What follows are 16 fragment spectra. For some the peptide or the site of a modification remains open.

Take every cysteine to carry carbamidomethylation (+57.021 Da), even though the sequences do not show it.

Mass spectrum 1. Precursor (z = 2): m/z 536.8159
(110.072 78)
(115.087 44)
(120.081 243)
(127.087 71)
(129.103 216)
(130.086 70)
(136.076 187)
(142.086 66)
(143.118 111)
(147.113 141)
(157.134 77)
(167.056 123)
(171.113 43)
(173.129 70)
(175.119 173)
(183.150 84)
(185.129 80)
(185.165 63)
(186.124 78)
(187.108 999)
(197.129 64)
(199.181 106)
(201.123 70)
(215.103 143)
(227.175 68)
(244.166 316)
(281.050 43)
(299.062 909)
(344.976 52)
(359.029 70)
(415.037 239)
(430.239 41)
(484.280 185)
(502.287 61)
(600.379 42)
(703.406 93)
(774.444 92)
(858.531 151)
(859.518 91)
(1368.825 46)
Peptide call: DVSSLTIIPK
Certainty: 90%
Monoisotopic mass: 1071.6176 Da
Share of listed intensity explained: 35%
Protein match: EF-hand domain-containing protein (Tb10.61.1550, Q388A8)
Protein positions: 411-420
Fragment matches:
147.113	y1
244.166	y2
858.531	y8
215.103	b2
129.103	y1-H2O
130.086	y1-NH3
187.108	a2

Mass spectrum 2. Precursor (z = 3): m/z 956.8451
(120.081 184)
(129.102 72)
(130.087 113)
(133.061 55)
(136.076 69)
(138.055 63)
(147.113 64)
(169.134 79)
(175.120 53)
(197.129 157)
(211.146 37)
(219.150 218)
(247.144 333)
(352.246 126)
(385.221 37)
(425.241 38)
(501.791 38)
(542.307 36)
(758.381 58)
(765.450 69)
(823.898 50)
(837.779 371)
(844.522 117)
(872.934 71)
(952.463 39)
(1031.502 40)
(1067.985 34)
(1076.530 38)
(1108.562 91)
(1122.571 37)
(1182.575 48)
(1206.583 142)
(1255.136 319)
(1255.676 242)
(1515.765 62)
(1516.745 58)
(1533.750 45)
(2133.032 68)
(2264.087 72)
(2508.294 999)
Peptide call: FVIPPVYASESNTTTLFHVFSTALVK
Certainty: 60%
Fragment matches:
147.113	y1
765.450	y7
1108.562	y20^2+
1255.136	y23^2+
247.144	b2
129.102	y1-H2O
130.087	y1-NH3
219.150	a2
120.081	imm. F
136.076	imm. Y

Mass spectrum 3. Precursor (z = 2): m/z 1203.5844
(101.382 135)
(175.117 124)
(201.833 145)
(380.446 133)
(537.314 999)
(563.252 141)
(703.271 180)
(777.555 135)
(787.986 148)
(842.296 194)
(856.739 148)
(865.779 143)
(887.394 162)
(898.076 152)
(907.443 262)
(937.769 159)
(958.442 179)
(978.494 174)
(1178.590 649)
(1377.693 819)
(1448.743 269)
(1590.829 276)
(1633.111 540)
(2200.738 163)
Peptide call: DITDEEIAAAQASLAAETTSSGVR
Certainty: 90%
Monoisotopic mass: 2405.1558 Da
Share of listed intensity explained: 48%
Protein match: Nucleosome assembly protein-like protein (Tb09.160.4240, Q38EY2)
Protein positions: 92-115
Fragment matches:
175.117	y1
907.443	y9
978.494	y10
1178.590	y12
1377.693	y14
1448.743	y15
1590.829	y17
703.271	b6
887.394	b8
958.442	b9

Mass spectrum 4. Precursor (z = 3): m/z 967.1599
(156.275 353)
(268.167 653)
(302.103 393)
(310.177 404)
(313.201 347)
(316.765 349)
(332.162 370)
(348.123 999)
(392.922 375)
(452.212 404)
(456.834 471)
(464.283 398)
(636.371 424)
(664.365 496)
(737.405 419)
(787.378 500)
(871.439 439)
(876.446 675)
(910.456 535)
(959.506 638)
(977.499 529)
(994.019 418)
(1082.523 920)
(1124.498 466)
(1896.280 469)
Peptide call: SMEPDPPEQIVPIGTLLTASEGDLVYK
Certainty: 60%
Fragment matches:
310.177	y2
910.456	y8
348.123	b3
1124.498	b10
268.167	PIG internal
452.212	PPEQ internal
664.365	PPEQIV internal

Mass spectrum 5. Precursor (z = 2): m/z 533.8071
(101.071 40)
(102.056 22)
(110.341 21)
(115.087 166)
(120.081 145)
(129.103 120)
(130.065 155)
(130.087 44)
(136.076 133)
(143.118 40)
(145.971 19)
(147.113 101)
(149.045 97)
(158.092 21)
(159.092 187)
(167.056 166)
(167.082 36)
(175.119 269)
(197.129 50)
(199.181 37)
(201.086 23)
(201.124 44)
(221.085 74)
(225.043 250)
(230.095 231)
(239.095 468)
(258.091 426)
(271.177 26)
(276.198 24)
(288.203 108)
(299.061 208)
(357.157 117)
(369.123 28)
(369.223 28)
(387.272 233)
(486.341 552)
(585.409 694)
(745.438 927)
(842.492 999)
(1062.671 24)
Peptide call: (-17.03)-QLPCVVVLR
Certainty: 99%
Monoisotopic mass: 1065.6005 Da
Share of listed intensity explained: 64%
Protein match: RING-type domain-containing protein (Tb10.389.0570, Q388V2)
Protein positions: 169-177
Fragment matches:
175.119	y1
288.203	y2
387.272	y3
486.341	y4
585.409	y5
745.438	y6
842.492	y7
158.092	y1-NH3
271.177	y2-NH3
197.129	a2
230.095	PC-CO internal
258.091	PC internal
357.157	PCV internal
101.071	imm. Q

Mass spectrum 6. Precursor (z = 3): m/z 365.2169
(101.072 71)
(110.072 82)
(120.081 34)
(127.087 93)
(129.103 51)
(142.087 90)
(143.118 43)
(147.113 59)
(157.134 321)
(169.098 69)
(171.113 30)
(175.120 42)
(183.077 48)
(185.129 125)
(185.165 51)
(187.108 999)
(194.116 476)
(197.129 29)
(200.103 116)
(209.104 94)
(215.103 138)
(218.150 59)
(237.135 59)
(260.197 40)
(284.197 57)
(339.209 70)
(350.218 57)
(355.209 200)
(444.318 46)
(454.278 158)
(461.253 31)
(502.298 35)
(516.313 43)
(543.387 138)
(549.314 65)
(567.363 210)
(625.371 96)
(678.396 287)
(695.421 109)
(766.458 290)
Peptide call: DVIAQIVHAK
Certainty: 99%
Monoisotopic mass: 1092.6291 Da
Share of listed intensity explained: 69%
Protein match: 60S ribosomal protein L5, putative (Tb09.244.2730, Q38CY8)
Protein positions: 59-68
Fragment matches:
147.113	y1
218.150	y2
355.209	y3
454.278	y4
567.363	y5
695.421	y6
766.458	y7
215.103	b2
129.103	y1-H2O
678.396	y6-NH3
187.108	a2
157.134	IA-CO internal
185.129	IA internal
200.103	AQ internal
209.104	HA internal
237.135	VH internal
284.197	VIA internal
350.218	IVH internal
101.072	imm. Q
110.072	imm. H

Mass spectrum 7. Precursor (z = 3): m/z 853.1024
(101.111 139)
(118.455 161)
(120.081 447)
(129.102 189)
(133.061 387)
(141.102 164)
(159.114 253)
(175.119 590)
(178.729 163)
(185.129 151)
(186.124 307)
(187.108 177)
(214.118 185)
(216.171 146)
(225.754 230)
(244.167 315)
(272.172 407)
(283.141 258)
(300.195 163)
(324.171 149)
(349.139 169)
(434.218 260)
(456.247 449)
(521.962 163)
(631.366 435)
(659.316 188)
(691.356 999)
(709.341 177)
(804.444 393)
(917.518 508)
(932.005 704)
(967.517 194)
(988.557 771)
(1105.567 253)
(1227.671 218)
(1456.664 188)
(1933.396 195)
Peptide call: NVSLNADELQEEGGIALLSAVMQR
Certainty: 90%
Monoisotopic mass: 2556.2854 Da
Share of listed intensity explained: 40%
Protein match: Endosomal trafficking protein RME-8, putative (Tb06.2N9.230, Q584Z0)
Protein positions: 1432-1455
Fragment matches:
175.119	y1
434.218	y3
691.356	y6
804.444	y7
917.518	y8
988.557	y9
214.118	b2
1456.664	b14
283.141	b3-H2O
186.124	a2

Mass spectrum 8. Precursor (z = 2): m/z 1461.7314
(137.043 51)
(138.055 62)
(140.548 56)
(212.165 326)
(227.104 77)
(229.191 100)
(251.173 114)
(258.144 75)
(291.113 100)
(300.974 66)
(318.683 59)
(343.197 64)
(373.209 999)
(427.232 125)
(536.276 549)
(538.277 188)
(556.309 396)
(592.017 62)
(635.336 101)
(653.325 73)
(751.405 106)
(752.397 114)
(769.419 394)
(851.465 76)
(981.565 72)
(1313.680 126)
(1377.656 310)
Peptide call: TLQNVNVVIATYNDPVM(+15.99)GDVQVYPEK
Certainty: 90%
Monoisotopic mass: 2921.4481 Da
Share of listed intensity explained: 73%
Protein match: Elongation factor 2 (Tb10.70.2650, Q38BE4)
Protein positions: 179-204
Fragment matches:
373.209	y3
536.276	y4
635.336	y5
1377.656	y12
343.197	b3
556.309	b5
769.419	b7
981.565	b9
258.144	y2-H2O
653.325	b6-NH3
751.405	b7-H2O
752.397	b7-NH3
851.465	b8-NH3
227.104	PE internal
427.232	NVNV internal

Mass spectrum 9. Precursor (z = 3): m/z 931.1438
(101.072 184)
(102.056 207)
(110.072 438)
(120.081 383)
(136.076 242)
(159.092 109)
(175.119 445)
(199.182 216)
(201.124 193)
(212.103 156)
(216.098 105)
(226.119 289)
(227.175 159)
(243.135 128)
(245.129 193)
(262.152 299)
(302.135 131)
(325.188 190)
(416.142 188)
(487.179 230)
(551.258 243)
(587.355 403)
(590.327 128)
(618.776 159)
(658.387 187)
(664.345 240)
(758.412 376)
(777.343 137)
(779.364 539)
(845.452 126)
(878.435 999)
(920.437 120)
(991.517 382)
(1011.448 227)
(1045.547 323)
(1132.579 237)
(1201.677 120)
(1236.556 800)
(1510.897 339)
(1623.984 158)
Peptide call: VVSLLSGIVEPFVSQPQYAWAEDEK
Certainty: 60%
Fragment matches:
777.343	y6
1011.448	y8
1236.556	y10
618.776	y10^2+
101.072	imm. Q
102.056	imm. E
120.081	imm. F
136.076	imm. Y
159.092	imm. W

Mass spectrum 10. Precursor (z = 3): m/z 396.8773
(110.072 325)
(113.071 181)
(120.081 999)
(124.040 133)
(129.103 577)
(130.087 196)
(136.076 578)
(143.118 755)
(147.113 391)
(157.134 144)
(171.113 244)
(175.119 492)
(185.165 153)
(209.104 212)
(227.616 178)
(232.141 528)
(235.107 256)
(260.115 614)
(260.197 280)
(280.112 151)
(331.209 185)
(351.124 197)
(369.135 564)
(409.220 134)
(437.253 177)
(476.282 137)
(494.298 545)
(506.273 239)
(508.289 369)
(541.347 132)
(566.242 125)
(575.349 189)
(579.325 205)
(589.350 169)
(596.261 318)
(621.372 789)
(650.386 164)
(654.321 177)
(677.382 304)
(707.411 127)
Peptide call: HACLGGVYALK
Certainty: 99%
Monoisotopic mass: 1187.6121 Da
Share of listed intensity explained: 35%
Protein match: Hydroxymethylglutaryl-CoA synthase (Tb08.11J15.640, Q57YL2)
Protein positions: 125-135
Fragment matches:
147.113	y1
260.197	y2
494.298	y4
650.386	y6
707.411	y7
209.104	b2
369.135	b3
596.261	b6
129.103	y1-H2O
130.087	y1-NH3
351.124	b3-H2O
110.072	imm. H
136.076	imm. Y

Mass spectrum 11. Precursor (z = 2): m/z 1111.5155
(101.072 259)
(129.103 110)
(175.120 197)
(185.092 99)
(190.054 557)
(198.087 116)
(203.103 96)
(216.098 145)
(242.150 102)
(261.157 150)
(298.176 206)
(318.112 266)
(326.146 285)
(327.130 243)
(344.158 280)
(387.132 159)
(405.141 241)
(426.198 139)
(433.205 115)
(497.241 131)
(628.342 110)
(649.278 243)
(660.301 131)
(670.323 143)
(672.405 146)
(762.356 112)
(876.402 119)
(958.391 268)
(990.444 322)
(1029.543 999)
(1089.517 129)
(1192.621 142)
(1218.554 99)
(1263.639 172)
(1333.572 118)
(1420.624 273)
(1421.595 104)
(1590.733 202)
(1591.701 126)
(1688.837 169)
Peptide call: TTLQGMGLSDEVNNLTDEER
Certainty: 99%
Monoisotopic mass: 2221.0169 Da
Share of listed intensity explained: 32%
Protein match: START domain-containing protein (Tb10.70.4930, Q38BX2)
Protein positions: 262-281
Fragment matches:
175.120	y1
433.205	y3
649.278	y5
762.356	y6
876.402	y7
990.444	y8
1089.517	y9
1218.554	y10
1333.572	y11
1420.624	y12
1590.733	y14
203.103	b2
185.092	b2-H2O
298.176	b3-H2O
101.072	imm. Q

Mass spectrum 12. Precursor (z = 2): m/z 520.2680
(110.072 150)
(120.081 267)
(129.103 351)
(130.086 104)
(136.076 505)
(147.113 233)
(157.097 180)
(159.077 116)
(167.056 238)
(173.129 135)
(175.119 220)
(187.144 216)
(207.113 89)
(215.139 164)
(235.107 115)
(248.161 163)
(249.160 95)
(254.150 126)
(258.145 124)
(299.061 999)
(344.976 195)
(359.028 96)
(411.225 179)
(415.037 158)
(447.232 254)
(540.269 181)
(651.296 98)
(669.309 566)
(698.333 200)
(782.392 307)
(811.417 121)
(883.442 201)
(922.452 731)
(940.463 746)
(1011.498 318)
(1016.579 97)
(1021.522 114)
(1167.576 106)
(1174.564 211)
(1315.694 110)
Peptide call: VGTLEEYTK
Certainty: 99%
Monoisotopic mass: 1038.5233 Da
Share of listed intensity explained: 54%
Protein match: Thioredoxin-like protein (Tb05.28F8.400, Q57W40)
Protein positions: 4-12
Fragment matches:
147.113	y1
248.161	y2
411.225	y3
540.269	y4
669.309	y5
782.392	y6
883.442	y7
940.463	y8
157.097	b2
258.145	b3
130.086	y1-NH3
651.296	y5-H2O
922.452	y8-H2O
129.103	a2
159.077	GT internal
187.144	TL-CO internal
215.139	TL internal
136.076	imm. Y

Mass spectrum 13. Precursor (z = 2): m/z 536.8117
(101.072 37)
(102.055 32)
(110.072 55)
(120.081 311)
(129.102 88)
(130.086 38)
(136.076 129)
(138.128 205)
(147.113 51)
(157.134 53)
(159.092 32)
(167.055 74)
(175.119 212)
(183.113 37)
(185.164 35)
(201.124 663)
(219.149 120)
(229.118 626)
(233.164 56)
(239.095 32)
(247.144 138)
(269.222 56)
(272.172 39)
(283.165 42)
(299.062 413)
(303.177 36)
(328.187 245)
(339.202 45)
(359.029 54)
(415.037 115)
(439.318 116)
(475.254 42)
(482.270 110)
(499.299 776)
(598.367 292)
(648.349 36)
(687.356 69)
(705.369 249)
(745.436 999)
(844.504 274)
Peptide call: DLVFVPVQR
Certainty: 99%
Monoisotopic mass: 1071.6077 Da
Share of listed intensity explained: 69%
Protein match: Fatty acid desaturase, putative (10C8.340, Q587G0)
Protein positions: 186-194
Fragment matches:
175.119	y1
303.177	y2
499.299	y4
598.367	y5
745.436	y6
844.504	y7
229.118	b2
328.187	b3
475.254	b4
482.270	y4-NH3
201.124	a2
219.149	VF-CO internal
247.144	VF internal
101.072	imm. Q
120.081	imm. F

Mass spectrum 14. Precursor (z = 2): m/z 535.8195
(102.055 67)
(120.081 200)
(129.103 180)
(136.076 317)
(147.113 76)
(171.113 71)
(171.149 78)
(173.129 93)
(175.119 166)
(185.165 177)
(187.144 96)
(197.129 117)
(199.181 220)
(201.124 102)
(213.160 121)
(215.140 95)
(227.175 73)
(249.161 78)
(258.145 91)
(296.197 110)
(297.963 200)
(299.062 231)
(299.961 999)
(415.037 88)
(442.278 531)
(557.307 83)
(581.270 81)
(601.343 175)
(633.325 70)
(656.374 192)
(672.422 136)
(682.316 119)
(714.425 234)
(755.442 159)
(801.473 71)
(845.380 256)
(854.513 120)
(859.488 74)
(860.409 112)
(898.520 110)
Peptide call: LGSVLANLQR
Certainty: 90%
Monoisotopic mass: 1069.6244 Da
Share of listed intensity explained: 11%
Protein match: U3 small nucleolar RNA-associated protein 15 C-terminal domain-containing protein (Tb08.26N11.450, Q581Y4)
Protein positions: 453-462
Fragment matches:
175.119	y1
601.343	y5
714.425	y6
171.113	b2
258.145	b3

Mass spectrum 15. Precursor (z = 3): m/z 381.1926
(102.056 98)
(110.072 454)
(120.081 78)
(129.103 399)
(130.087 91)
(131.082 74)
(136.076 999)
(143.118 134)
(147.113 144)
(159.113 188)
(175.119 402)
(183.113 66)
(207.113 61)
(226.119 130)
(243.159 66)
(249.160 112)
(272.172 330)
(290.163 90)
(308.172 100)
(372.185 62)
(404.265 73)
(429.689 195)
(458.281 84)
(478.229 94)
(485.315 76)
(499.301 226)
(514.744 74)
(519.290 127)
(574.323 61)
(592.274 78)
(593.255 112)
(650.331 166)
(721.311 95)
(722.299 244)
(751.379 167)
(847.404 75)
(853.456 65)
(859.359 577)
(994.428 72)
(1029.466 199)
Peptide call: LYNTMDTKR
Certainty: 99%
Monoisotopic mass: 1140.5597 Da
Share of listed intensity explained: 32%
Protein match: Ubiquitin carboxyl-terminal hydrolase (Tb04.30O21.180, Q583H3)
Protein positions: 150-158
Fragment matches:
175.119	y1
404.265	y3
519.290	y4
650.331	y5
751.379	y6
514.744	y8^2+
847.404	y7-H2O
249.160	a2
136.076	imm. Y

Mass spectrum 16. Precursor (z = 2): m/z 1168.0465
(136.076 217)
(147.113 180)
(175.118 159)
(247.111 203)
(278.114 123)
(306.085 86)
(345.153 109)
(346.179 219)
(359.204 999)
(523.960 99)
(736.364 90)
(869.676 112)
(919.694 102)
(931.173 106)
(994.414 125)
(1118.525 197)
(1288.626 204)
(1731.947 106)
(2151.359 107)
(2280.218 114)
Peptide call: YNFNTYLMGLMTNNALDPSR
Certainty: 90%
Monoisotopic mass: 2334.0773 Da
Share of listed intensity explained: 58%
Protein match: Uncharacterized protein (Tb06.4M18.340, Q584U7)
Protein positions: 242-261
Fragment matches:
175.118	y1
359.204	y3
1118.525	y10
1288.626	y12
278.114	b2
346.179	LMT internal
136.076	imm. Y

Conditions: The sample is from Trypanosoma brucei. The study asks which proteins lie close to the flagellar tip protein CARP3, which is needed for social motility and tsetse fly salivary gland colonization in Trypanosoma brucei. The digestion used trypsin. The mass spectrometer was Q Exactive. Fragment m/z values are singly charged equivalents where a charge could be assigned, and as recorded otherwise.